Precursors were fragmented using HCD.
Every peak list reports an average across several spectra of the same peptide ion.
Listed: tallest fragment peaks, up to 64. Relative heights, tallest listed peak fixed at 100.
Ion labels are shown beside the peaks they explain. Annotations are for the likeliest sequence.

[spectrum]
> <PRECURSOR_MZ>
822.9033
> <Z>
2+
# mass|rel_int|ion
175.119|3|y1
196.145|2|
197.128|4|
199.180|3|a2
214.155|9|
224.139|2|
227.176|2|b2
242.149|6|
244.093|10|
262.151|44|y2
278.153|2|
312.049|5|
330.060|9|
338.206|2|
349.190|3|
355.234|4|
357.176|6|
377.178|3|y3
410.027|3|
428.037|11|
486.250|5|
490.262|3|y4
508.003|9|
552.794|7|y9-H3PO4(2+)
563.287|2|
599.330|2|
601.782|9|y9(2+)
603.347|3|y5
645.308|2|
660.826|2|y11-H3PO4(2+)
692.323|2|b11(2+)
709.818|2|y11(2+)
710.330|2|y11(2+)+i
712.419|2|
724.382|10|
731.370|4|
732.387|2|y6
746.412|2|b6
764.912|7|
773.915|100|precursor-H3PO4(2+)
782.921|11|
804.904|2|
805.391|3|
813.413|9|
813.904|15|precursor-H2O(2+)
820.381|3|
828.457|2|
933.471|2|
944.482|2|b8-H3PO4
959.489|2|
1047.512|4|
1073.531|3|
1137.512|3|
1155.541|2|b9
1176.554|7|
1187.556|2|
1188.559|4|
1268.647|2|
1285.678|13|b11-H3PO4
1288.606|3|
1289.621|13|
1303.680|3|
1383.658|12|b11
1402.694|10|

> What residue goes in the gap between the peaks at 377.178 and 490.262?
It works out to 113.084, which fits leucine or isoleucine (L/I) (residue mass 113.084).

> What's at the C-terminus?
Arginine, symbol R.

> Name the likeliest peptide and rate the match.
1. LLTDFRS(ph)ELLDSR	high